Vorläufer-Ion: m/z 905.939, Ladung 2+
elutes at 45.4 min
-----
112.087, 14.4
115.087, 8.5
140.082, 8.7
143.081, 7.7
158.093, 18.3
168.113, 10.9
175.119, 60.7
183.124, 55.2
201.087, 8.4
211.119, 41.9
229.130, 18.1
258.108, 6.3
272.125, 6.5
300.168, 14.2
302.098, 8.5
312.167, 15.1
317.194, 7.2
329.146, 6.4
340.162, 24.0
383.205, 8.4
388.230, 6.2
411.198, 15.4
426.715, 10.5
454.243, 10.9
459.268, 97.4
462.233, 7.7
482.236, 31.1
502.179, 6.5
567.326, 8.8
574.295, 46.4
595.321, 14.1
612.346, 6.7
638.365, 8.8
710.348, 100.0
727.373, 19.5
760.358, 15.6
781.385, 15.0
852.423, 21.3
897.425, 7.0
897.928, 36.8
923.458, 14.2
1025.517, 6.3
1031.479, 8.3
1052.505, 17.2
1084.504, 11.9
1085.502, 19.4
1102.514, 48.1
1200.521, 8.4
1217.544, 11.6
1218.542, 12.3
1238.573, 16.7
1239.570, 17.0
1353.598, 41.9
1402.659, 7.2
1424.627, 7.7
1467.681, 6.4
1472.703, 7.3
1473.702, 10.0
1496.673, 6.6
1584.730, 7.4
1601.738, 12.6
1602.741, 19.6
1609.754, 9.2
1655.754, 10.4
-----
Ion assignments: y1 = 175.119, y3 = 317.194, y4 = 388.230, y5 = 459.268, y6 = 574.295, y8 = 760.358, y12 = 1084.504, b6 = 612.346, b7 = 727.373, y1-17 = 158.093, y2-17 = 229.130, y3-17 = 300.168, b2-17 = 211.119, b3-17 = 340.162, b4-17 = 411.198, b5-17 = 482.236, b6-17 = 595.321, b7-17 = 710.348, b8-17 = 781.385, b9-17 = 852.423, b9-17^2 = 426.715, b10-17 = 923.458, b10-17^2 = 462.233, prec-17^2 = 897.425, internal AA-28 = 115.087, internal AA = 143.081, internal AE = 201.087, internal DAA = 258.108, internal AEA = 272.125, internal ADD = 302.098, internal DAAA = 329.146, imm. R-17 = 112.087
Top hit: RAEAAIDAAAE[-18.0106]ADDAAAAR - 0.65; else RAEAAIDAAAEAD[-18.0106]DAAAAR - 0.20
Too few site-determining ions to place the modification firmly.

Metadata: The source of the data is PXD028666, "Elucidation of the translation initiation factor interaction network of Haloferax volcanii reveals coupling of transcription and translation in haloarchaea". The sample comes from Haloferax volcanii. Nickel-chelating Sepharose affinity eluates dialyzed, trypsin digested, C18 desalted; nanoLC on 50 cm C18 column, Orbitrap Velos Pro, data-dependent CID or HCD MS/MS; Proteome Discoverer SEQUEST search. Proteins were cut into peptides with trypsin. Fragment spectra were generated by HCD and measured on LTQ Orbitrap Velos.